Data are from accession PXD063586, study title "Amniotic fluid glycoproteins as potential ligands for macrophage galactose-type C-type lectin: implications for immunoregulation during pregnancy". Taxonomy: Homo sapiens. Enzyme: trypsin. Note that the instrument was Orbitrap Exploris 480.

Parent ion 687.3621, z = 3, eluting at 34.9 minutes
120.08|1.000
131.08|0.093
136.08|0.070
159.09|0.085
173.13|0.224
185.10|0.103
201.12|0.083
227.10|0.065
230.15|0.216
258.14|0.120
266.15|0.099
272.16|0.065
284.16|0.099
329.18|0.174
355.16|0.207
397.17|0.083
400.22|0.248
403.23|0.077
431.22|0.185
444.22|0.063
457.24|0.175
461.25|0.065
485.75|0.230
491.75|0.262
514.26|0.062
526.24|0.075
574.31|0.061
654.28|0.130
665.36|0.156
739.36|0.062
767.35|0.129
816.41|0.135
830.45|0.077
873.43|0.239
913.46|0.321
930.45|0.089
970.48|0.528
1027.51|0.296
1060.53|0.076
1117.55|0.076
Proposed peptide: GTVAAPSVFIFPPSDE[Carbamidomethyl]QLK
Probability: 0.25
Lower-ranked matches: GTVAAPSVFIFPPSDEQLK[Carbamidomethyl] - 0.10
Measured neutral mass: 2059.064 Da
Annotation for the leading candidate:
120.08|1.000 <imm F>
131.08|0.093 <a(2)>
136.08|0.070 <none>
159.09|0.085 <none>
173.13|0.224 <internal-TV-CO>
185.10|0.103 <none>
201.12|0.083 <internal-TV>
227.10|0.065 <none>
230.15|0.216 <a(3)>
258.14|0.120 <none>
266.15|0.099 <internal-PSV-H2O>
272.16|0.065 <internal-TVA>
284.16|0.099 <internal-PSV>
329.18|0.174 <b(4)>
355.16|0.207 <none>
397.17|0.083 <internal-PPSD>
400.22|0.248 <b(5)>
403.23|0.077 <none>
431.22|0.185 <none>
444.22|0.063 <none>
457.24|0.175 <none>
461.25|0.065 <none>
485.75|0.230 <y(8) 2+>
491.75|0.262 <none>
514.26|0.062 <none>
526.24|0.075 <none>
574.31|0.061 <none>
654.28|0.130 <none>
665.36|0.156 <b(8)-H2O>
739.36|0.062 <none>
767.35|0.129 <none>
816.41|0.135 <none>
830.45|0.077 <b(9)>
873.43|0.239 <y(7)>
913.46|0.321 <none>
930.45|0.089 <none>
970.48|0.528 <y(8)>
1027.51|0.296 <none>
1060.53|0.076 <none>
1117.55|0.076 <y(9)>